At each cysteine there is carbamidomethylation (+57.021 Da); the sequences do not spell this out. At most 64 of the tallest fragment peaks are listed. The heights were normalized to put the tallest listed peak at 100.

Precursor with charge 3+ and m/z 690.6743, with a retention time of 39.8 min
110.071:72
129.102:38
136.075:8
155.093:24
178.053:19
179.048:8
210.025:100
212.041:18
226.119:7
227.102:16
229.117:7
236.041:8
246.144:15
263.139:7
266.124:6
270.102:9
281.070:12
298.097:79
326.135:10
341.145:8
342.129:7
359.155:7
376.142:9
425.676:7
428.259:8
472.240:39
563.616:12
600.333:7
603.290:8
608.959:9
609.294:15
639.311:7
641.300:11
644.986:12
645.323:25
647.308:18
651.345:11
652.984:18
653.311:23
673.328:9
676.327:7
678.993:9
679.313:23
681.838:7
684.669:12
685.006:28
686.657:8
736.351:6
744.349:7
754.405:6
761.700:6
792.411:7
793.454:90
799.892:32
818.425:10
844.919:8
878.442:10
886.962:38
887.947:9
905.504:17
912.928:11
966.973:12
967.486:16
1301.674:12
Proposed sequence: HCHQMGVVHRDLKPENL
Conf.: 99%
Also possible: n/a
Calculated monoisotopic mass: 2069.0047 Da
Share of listed intensity explained: 42%
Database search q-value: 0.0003
Order not shown by the fragments: M5-G6, V8-D11, P14-E15, N16-L17
Fragment ions: 246.14 y2; 472.24 y4; 600.33 y5; 754.41 y13^2; 818.43 y14^2; 886.96 y15^2; 966.97 y16^2; 644.99 y16^3; 298.10 b2; 376.14 b6^2; 425.68 b7^2; 679.31 b11^2; 799.89 b13^2; 912.93 b15^2; 229.12 y2-NH3; 878.44 y15-NH3^2; 270.10 a2; 684.67 prec-H2O^3; 685.01 prec-NH3^3; 341.15 int. PEN; 110.07 H immonium; 645.32 y16^3+i

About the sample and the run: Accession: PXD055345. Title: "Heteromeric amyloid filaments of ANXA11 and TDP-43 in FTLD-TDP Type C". The sample originates from Homo sapiens. Sample details: material: prefrontal cortex, sarkosyl-insoluble filament extract; clinical group: FTLD-TDP type C; extract: sarkosyl-insoluble, chymotrypsin digest; fraction: 3. The digest was prepared with chymotrypsin. Note that the data were acquired on Q Exactive Plus with HCD fragmentation.